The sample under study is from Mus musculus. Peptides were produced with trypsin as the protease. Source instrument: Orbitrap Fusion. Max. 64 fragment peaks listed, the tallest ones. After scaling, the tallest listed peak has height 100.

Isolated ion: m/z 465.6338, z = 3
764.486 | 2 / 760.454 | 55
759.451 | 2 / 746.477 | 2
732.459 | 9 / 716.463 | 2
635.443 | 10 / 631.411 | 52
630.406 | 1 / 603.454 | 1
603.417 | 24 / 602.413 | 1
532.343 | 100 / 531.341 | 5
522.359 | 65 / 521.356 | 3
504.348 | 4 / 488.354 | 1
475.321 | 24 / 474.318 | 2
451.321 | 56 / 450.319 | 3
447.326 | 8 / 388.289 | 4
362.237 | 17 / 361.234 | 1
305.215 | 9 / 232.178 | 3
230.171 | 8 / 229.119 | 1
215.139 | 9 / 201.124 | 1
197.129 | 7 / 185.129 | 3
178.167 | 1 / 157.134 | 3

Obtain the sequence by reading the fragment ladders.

The 3+ precursor at m/z 465.6338 corresponds to a neutral mass of 1393.880 Da.

y series, read from the C-terminus, starting from water plus a proton (19.018):
y1 451.321: +432.303 = K(+304.21)
y2 522.359: +71.038 = A
y3 635.443: +113.084 = L/I
y4 764.486: +129.043 = E
Last y ion to whole peptide (MH+): 630.40 = a stretch that the mass alone does not identify

b ladder, read from the N-terminal end, beginning with a proton (1.007):
b1 362.237: +361.230 = G with the terminal +304.21
b2 475.321: +113.084 = L/I
b3 532.343: +57.022 = G
b4 631.411: +99.068 = V
b5 760.454: +129.043 = E
Subtracting water and the last b ion from MH+: 616.42 = a stretch that the mass alone does not identify

The matched peptide reads (tmtpro)-GLGVEIAK(tmtpro) and has a calculated mass of 1393.879 Da. The ladders do not distinguish L from I.

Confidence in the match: 99%
Assignments: 157.134: internal-IA-CO; 185.129: internal-IA; 201.124: internal-VE-CO; 229.119: internal-VE; 305.215: cleaved tag; 362.237: b(1); 447.326: a(2); 451.321: y(1); 475.321: b(2); 504.348: a(3); 522.359: y(2); 532.343: b(3); 603.417: a(4); 631.411: b(4); 635.443: y(3); 732.459: a(5); 746.477: y(4)-H2O; 760.454: b(5); 764.486: y(4)